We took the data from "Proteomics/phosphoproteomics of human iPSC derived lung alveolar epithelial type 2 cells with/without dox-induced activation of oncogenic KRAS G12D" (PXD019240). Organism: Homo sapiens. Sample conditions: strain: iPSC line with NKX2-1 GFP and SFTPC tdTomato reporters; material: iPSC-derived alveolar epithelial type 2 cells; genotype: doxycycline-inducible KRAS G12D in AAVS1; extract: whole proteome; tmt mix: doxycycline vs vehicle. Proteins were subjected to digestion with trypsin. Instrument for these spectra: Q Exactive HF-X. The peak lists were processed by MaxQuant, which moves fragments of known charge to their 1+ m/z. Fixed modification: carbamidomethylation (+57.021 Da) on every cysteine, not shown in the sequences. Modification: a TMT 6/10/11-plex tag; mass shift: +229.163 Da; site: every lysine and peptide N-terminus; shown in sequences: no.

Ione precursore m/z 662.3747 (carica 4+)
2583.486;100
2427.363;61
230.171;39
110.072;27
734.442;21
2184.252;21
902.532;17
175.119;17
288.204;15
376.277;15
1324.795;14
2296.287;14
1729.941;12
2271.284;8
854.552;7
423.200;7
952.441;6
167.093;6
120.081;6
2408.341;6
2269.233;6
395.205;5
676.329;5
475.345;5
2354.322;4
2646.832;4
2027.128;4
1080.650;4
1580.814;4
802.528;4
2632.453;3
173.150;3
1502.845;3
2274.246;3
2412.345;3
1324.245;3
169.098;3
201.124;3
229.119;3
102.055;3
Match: M[Oxidation]SPKPELTEEQKQEIR, 0.60; alternatively none of these, 0.40
Precursor neutral mass: 2645.470 Da
Fragment assignments: 175.119 -> y1; 288.204 -> y2; 1502.845 -> y10; 854.552 -> b4-CH4SO; 1080.650 -> b6-CH4SO; 102.055 -> imm(E); 230.171 -> cleaved tag